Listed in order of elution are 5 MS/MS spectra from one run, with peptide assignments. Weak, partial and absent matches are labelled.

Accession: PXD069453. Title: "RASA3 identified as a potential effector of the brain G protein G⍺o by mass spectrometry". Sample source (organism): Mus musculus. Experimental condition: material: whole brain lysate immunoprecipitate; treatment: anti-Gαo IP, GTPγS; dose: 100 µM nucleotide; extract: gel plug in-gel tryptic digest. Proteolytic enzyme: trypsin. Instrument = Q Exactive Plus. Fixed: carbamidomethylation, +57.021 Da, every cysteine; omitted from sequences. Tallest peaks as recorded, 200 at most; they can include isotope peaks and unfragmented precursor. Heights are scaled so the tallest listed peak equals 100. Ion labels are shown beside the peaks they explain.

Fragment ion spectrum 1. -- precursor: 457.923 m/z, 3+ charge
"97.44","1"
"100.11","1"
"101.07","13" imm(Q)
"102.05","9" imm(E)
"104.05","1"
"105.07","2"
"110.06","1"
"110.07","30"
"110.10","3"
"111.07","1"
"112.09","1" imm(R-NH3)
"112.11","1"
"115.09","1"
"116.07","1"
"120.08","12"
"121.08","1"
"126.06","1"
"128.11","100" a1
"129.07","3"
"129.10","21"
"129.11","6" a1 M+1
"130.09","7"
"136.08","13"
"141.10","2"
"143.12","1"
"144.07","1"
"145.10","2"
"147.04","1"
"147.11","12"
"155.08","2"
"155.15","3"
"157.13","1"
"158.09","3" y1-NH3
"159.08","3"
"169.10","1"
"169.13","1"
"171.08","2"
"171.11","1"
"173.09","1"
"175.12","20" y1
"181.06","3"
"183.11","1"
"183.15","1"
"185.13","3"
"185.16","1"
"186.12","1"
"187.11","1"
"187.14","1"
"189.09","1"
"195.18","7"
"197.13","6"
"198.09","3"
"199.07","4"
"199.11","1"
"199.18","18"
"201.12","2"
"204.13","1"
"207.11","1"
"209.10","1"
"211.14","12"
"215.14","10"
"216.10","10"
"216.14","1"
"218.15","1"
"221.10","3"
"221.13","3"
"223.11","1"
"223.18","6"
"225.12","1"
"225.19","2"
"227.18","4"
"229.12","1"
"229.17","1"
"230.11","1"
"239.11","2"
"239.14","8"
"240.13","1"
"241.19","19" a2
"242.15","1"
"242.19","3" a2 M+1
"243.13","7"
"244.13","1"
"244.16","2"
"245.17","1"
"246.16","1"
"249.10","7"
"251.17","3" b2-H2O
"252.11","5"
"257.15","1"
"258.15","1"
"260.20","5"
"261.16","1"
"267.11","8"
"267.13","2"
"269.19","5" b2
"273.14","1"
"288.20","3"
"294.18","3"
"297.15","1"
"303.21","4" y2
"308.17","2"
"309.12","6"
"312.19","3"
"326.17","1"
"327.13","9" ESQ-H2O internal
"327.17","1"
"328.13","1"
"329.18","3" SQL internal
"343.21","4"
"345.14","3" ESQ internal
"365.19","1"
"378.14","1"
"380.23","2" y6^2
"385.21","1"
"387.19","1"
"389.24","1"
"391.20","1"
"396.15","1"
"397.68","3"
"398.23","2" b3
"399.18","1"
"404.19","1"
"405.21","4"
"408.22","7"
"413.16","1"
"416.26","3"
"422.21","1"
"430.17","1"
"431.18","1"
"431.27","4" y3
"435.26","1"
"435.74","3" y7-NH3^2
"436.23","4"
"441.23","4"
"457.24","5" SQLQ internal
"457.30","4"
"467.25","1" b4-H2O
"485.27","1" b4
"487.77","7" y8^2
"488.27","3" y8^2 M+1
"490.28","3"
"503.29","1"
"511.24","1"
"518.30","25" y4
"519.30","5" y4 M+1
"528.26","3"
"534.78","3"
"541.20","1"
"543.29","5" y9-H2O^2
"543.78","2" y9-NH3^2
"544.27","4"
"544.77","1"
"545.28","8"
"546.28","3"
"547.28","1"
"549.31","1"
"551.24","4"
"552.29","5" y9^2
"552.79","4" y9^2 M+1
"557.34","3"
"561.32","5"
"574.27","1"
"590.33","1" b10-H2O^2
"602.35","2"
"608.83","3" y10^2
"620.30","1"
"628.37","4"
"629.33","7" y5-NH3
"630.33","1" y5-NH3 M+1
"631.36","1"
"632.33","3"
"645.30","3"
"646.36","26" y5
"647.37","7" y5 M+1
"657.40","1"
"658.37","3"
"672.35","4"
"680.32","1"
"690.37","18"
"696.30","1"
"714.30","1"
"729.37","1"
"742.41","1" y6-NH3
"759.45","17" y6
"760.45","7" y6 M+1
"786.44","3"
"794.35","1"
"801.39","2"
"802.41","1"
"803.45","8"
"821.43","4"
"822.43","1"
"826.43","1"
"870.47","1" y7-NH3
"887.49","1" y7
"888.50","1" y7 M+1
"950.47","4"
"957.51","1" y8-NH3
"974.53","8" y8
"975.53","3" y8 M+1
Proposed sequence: [Acetyl]-LLESQLQSQKR
Probability: 85%

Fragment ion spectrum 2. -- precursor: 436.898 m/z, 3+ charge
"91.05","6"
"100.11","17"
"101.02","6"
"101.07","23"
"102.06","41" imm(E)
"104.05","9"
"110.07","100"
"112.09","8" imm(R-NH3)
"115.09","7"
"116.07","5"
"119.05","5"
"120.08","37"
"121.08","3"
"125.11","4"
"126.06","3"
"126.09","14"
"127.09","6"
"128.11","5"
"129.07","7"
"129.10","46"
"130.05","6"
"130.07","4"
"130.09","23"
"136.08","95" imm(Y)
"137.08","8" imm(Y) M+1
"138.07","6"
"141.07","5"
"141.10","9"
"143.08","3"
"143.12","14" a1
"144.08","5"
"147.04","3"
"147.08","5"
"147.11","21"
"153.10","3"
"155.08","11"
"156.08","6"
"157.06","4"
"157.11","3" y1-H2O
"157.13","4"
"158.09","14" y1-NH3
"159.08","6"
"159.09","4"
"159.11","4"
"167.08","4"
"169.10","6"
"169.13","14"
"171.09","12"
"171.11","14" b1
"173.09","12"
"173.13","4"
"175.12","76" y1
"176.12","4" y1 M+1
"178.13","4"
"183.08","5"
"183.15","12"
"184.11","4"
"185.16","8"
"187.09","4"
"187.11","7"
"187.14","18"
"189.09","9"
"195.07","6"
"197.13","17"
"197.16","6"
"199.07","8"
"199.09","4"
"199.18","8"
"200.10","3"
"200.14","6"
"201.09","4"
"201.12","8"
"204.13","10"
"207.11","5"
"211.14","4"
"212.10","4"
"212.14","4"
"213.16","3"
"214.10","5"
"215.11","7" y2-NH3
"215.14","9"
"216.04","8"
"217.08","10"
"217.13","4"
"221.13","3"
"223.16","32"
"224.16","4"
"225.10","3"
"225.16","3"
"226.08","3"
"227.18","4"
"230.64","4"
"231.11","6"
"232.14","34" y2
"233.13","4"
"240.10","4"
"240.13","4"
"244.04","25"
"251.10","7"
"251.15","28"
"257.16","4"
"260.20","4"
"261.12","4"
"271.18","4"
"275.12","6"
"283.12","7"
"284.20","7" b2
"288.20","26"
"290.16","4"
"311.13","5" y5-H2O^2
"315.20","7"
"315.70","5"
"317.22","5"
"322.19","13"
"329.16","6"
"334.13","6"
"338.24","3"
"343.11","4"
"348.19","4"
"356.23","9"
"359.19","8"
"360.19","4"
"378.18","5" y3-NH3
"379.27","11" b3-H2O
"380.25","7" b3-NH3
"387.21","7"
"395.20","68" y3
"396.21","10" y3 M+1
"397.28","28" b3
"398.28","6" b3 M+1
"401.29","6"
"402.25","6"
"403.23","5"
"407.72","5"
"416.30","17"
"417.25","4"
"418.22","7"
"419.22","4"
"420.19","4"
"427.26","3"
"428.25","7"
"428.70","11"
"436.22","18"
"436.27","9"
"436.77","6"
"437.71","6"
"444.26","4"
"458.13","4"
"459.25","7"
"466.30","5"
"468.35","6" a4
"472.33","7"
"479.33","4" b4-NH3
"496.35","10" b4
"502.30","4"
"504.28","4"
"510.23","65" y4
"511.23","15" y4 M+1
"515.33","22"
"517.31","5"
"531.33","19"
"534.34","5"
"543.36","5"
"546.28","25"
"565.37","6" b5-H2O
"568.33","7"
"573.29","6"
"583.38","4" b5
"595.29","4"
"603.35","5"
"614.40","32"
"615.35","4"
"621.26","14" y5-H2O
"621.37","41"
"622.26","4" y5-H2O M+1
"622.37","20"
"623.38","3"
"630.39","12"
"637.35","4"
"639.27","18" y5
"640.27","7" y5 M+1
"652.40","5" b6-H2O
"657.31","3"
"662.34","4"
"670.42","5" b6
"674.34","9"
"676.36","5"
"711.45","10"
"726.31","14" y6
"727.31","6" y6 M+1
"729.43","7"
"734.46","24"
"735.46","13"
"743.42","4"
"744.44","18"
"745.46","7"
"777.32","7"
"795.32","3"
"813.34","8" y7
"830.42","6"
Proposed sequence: [Acetyl]-KLLVSSEDYGR
Probability: 80%

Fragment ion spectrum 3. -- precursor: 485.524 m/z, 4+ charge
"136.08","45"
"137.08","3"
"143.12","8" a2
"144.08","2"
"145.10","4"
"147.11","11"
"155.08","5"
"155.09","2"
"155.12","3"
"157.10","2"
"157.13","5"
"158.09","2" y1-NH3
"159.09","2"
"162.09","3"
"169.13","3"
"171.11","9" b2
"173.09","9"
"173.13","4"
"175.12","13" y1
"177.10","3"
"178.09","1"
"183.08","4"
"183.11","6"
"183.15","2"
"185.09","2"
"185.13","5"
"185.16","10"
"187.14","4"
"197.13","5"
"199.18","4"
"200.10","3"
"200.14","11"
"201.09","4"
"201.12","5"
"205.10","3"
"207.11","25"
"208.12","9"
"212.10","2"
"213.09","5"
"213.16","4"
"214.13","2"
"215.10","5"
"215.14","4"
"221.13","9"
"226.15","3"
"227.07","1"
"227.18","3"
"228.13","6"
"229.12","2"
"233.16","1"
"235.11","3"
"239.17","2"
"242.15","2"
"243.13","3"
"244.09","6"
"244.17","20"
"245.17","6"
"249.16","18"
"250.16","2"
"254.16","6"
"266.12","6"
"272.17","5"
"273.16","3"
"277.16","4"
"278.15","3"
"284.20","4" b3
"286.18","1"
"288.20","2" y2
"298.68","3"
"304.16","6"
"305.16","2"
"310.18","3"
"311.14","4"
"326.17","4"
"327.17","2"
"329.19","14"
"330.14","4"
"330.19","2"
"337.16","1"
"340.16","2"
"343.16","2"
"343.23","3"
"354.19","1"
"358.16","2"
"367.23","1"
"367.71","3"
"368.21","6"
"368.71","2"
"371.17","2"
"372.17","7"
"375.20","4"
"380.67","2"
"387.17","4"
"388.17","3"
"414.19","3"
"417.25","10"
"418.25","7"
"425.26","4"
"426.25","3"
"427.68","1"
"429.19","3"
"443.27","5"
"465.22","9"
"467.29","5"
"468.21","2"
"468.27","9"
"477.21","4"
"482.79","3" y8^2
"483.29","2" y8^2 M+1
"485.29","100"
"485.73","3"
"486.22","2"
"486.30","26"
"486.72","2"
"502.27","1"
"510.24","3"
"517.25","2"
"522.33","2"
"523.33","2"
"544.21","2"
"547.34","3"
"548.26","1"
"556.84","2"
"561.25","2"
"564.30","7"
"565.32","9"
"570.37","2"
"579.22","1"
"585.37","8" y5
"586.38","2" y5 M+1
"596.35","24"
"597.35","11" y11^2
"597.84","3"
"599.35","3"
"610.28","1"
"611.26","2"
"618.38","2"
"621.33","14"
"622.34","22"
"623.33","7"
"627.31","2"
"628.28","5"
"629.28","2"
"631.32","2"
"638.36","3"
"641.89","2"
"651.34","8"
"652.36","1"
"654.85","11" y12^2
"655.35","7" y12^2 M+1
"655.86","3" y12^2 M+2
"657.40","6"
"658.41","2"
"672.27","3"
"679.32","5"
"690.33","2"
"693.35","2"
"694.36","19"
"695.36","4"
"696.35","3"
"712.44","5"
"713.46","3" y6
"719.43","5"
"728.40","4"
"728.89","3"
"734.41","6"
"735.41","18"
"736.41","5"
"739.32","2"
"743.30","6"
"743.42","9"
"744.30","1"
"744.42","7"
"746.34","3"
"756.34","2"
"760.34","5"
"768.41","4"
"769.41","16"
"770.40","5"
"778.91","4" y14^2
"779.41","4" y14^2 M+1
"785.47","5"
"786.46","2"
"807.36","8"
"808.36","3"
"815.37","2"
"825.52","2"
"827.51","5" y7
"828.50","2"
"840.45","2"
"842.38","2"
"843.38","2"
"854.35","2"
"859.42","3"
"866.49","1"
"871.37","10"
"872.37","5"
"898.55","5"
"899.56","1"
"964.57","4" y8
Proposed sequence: VALVTFN[Deamidated]SAAHNKPSLIR
Probability: 90%

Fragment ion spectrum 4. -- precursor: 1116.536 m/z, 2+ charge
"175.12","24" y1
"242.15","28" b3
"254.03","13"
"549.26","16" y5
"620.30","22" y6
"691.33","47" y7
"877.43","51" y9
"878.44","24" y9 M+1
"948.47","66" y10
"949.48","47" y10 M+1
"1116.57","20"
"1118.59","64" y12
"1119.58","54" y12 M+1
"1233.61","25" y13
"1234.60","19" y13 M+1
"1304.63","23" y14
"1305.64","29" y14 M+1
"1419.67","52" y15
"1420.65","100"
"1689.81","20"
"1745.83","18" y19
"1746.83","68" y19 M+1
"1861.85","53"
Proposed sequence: GALQDGPTADAN[Deamidated]GLASVAASSAER with an M+2 precursor
Probability: 90%

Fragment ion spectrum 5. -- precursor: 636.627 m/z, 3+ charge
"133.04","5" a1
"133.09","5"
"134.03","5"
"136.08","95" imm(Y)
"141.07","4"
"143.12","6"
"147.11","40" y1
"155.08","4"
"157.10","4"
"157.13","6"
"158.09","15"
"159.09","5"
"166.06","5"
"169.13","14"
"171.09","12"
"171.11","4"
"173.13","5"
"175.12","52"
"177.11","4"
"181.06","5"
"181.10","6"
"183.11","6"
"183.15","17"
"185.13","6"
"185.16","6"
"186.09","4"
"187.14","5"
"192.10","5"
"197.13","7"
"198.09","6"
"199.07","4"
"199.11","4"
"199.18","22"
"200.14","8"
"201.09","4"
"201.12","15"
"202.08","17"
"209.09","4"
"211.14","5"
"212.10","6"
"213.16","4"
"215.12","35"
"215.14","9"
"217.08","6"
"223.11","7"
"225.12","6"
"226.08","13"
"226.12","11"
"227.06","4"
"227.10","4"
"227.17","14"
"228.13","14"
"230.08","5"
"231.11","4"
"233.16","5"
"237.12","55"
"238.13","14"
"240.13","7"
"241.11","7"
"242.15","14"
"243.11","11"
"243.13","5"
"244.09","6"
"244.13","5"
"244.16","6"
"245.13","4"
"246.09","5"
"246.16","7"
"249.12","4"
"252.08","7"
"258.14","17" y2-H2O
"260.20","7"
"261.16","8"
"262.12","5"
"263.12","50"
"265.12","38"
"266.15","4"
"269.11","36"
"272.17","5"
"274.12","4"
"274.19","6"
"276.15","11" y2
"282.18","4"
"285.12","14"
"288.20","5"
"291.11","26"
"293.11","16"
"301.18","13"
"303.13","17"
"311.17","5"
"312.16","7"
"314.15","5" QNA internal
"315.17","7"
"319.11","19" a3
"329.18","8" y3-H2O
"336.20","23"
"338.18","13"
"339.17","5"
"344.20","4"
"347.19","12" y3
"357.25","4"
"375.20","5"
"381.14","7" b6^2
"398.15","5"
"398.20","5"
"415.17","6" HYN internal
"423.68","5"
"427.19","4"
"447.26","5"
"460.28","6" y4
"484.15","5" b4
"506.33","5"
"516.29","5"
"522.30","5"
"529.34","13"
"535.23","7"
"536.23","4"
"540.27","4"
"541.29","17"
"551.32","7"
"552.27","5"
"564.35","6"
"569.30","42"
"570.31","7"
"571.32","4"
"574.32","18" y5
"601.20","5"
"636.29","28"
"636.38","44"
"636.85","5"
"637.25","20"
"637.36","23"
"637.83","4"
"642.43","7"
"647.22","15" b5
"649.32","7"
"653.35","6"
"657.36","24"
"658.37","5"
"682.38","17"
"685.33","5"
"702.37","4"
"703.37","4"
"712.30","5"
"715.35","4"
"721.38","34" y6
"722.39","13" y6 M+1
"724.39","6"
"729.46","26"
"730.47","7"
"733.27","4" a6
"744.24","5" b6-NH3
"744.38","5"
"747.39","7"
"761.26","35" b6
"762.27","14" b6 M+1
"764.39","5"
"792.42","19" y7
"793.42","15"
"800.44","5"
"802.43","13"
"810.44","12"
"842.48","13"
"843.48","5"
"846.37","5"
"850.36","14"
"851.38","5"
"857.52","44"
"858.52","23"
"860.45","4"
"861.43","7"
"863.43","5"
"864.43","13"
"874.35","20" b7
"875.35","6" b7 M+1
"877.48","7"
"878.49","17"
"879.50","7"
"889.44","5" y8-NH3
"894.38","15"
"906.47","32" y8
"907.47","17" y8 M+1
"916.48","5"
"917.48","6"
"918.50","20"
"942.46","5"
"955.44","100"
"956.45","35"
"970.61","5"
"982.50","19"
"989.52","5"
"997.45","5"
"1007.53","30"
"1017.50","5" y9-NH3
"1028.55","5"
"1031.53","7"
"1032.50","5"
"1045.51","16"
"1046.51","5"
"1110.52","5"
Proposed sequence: CN[Deamidated]AHYNLQNAFNLAEK
Probability: 90%
Other contenders: CNAHYN[Deamidated]LQNAFNLAEK (prob. 5%)
These differ only in where the modification sits.